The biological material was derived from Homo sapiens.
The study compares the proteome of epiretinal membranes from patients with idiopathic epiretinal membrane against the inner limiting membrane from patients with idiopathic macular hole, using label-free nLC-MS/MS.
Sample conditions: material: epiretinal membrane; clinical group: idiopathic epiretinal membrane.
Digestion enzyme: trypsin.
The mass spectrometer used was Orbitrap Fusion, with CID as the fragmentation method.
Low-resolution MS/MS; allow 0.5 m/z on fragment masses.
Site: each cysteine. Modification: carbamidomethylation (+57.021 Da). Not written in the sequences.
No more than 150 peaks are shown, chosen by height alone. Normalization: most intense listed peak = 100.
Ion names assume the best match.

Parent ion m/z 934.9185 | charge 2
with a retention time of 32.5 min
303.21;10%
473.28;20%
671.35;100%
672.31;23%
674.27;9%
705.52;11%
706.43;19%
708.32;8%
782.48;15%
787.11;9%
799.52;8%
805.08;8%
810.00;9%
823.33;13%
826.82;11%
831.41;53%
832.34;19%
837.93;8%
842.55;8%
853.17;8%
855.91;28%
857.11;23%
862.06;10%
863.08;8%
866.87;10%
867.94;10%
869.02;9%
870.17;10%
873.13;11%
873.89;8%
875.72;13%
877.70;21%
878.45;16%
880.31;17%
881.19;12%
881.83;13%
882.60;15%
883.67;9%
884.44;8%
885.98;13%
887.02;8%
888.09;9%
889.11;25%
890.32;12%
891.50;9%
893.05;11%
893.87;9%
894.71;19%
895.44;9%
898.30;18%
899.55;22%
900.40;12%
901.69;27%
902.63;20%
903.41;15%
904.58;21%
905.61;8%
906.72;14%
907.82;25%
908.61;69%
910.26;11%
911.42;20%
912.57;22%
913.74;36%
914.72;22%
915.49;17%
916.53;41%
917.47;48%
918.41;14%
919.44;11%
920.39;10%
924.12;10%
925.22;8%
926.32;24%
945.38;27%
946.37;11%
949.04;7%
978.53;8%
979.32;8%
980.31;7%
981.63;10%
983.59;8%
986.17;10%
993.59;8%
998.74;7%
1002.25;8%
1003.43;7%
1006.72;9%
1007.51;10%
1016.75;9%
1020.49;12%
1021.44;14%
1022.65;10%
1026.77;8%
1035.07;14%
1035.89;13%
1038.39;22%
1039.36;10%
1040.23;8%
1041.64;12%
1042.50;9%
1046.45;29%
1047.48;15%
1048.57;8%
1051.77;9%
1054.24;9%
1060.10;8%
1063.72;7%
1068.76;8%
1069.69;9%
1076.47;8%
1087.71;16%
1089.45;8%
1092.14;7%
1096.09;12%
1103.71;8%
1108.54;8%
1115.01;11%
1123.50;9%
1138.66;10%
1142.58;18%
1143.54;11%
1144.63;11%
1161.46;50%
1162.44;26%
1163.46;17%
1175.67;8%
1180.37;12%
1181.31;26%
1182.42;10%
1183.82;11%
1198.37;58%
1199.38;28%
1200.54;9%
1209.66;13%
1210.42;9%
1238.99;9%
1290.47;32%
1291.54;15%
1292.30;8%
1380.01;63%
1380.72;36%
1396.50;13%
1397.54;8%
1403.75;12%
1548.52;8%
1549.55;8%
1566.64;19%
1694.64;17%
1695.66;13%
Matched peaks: 671.35: y6, 1198.37: b10, 831.41: y7, 1161.46: y10, 1290.47: y11, 1046.45: y9, 1199.38: b10 M+1, 855.91: y14++, 945.38: y8, 1162.44: y10 M+1, 672.31: y6 M+1, 1038.39: b9, 899.55: y15++, 473.28: y4, 1566.64: b14, 832.34: y7 M+1, 1694.64: b15, 1291.54: y11 M+1, 782.48: y13++, 1047.48: y9 M+1, 1396.50: b12, 1695.66: b15 M+1, 823.33: b7, 1180.37: b10-H2O, 1403.75: y12, 946.37: y8 M+1, 1039.36: b9 M+1, 303.21: y2, 1549.55: b14-NH3, 708.32: b6, 1397.54: b12 M+1, 1548.52: b14-H2O
Leading candidate: ASFCLEDTNCPTGLQR
Conf.: almost certain
Mods: only the fixed ones
Theoretical neutral mass: 1867.8193 Da
Cleavages seen: 13 of 15
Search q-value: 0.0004
From protein: Lysyl oxidase homolog 4 (LOXL4, Q96JB6)
Protein positions: 639-654
Observed mass: 1867.822 Da